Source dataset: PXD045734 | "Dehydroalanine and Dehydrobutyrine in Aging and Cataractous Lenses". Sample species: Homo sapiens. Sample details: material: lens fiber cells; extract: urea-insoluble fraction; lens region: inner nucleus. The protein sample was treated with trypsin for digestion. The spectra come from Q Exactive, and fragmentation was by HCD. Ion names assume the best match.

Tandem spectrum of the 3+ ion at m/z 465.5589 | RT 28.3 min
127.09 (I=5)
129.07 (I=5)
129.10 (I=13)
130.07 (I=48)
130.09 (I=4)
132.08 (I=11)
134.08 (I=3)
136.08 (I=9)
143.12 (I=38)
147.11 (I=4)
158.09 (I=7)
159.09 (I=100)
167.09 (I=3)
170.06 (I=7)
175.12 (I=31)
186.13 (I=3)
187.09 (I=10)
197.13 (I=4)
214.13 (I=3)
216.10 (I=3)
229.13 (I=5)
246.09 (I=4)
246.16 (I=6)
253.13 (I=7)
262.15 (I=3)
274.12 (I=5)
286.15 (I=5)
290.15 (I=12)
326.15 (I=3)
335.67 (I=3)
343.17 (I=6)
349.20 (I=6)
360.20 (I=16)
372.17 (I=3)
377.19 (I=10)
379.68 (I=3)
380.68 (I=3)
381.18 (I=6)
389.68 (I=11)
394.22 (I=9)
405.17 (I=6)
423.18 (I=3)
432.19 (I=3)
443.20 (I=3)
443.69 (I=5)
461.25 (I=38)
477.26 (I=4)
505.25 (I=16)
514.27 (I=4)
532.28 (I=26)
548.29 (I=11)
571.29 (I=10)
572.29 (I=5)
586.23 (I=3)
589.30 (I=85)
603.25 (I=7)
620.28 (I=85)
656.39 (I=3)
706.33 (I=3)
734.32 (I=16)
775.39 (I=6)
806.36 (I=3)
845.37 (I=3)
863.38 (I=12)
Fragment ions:
- y1 +R, 175.12
- y2 +A, 246.16
- y3 +N, 360.20
- y4 +T, 461.25
- y5 +A, 532.28
- y6 +G, 589.30
- y7 +W, 775.39
- b1 +(cam)-R, 214.13
- b2 +Y, 377.19
- b3 +Q, 505.25
- b3++, 253.13
- b4 +D, 620.28
- b5 +W, 806.36
- b6 +G, 863.38
- b6++, 432.19
- y1-NH3, 158.09
- y2-NH3, 229.13
- y3-NH3, 343.17
- y6-H2O, 571.29
- y6-H2O++, 286.15
- y7-NH3++, 379.68
- b4-NH3, 603.25
- b6-H2O, 845.37
- a1, 186.13
- a2, 349.20
- a3, 477.26
- int GA, 129.07
- int TN, 216.10
- imm(Y), 136.08
- imm(W), 159.09
Putative IDs:
1. (cam)-RYQDWGATNAR | strong
PTMs: carbamidomethylation on the N-terminus
Molecular formula: C59H87N21O19
Precursor mass error: +4.4 ppm
Share of listed intensity explained: 65%
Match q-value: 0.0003
Measured neutral mass: 1393.655 Da